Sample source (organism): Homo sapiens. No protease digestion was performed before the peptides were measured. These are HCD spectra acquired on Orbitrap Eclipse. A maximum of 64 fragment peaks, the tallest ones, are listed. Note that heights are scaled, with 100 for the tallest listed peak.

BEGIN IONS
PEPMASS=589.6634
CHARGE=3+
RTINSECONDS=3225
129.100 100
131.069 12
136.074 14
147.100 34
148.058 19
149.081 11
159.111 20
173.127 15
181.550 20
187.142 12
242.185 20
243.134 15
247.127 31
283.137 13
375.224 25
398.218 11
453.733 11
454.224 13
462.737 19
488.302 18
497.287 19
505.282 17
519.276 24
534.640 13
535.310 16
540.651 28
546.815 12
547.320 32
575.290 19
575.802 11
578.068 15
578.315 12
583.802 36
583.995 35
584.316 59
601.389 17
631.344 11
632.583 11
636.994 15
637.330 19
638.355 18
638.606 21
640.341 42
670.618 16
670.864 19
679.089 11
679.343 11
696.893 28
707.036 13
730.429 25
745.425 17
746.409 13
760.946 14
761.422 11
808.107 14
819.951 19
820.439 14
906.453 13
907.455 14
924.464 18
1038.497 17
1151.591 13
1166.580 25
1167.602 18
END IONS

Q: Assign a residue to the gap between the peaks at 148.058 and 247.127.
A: The spacing comes out at 99.069. That corresponds to valine (V), residue mass 99.068.

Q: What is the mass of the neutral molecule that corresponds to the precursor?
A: From (m/z − 1.00728) × 3 we get 1765.968 Da.

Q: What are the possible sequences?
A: KNNRFYTIEILKVE (0.99)

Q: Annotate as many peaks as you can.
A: [(640.34, "b10(2+)"), (583.80, "b9(2+)"), (584.00, "prec-17(3+)"), (247.13, "y2"), (696.89, "b11(2+)"), (730.43, "y6"), (1166.58, "b9"), (375.22, "y3"), (519.28, "b8(2+)"), (148.06, "y1"), (462.74, "b7(2+)"), (575.29, "b9-17(2+)"), (819.95, "y13(2+)"), (488.30, "y4"), (924.46, "b7"), (601.39, "y5"), (760.95, "b12(2+)"), (136.07, "imm(Y)"), (907.46, "b7-17"), (906.45, "b7-18"), (454.22, "b7-17(2+)"), (453.73, "b7-18(2+)"), (631.34, "b10-18(2+)")]

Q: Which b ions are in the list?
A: b7, b8, b9, b10, b11 and b12.

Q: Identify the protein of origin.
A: Prolactin-inducible protein (PIP, P12273), residues 133 to 146.

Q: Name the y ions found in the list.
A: y1, y2, y3, y4, y5, y6 and y13.

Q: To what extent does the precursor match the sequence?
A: The theoretical m/z is 589.6648, which gives an error of -2.4 ppm.